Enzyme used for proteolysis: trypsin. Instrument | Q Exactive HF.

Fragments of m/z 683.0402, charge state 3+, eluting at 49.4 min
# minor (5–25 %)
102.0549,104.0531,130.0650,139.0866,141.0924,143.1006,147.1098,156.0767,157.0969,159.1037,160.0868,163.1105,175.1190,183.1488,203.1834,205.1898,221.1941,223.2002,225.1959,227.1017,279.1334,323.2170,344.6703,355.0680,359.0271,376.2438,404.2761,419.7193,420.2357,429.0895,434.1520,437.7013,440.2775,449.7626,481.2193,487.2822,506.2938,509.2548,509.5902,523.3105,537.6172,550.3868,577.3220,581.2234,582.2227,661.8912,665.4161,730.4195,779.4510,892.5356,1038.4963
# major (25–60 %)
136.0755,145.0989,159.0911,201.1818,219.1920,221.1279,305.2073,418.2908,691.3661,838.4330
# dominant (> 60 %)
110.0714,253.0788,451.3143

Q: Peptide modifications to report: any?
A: The answer is yes: an iTRAQ 8-plex tag on the N-terminus and an iTRAQ 8-plex tag on K13.

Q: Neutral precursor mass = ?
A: The neutral mass is 2046.099 Da, from (m/z − 1.00728) × 3.

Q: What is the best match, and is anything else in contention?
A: [iTRAQ8plex]-SNANFMSVINDVK[iTRAQ8plex]
How sure: 99%
Alternative assignments: n/a

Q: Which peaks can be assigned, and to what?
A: y1+ = 451.3143 | y2+ = 550.3868 | y3+ = 665.4161 | y4+ = 779.4510 | y5+ = 892.5356 | b2+ = 506.2938 | b3+ = 577.3220 | b4+ = 691.3661 | b5+ = 838.4330 | b7-H2O+ = 1038.4963 | Imm-M = 104.0531

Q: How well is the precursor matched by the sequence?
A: Theory gives m/z 683.0416; the error is then -2.0 ppm.

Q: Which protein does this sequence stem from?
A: Putative huntingtin-interacting protein K (C7M84_021310, A0A3R7Q9P5), residues 69 to 81 (other genes whose proteins hold it: 1).

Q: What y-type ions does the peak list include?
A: y1, y2, y3, y4 and y5.

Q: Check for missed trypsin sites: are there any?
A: There are none.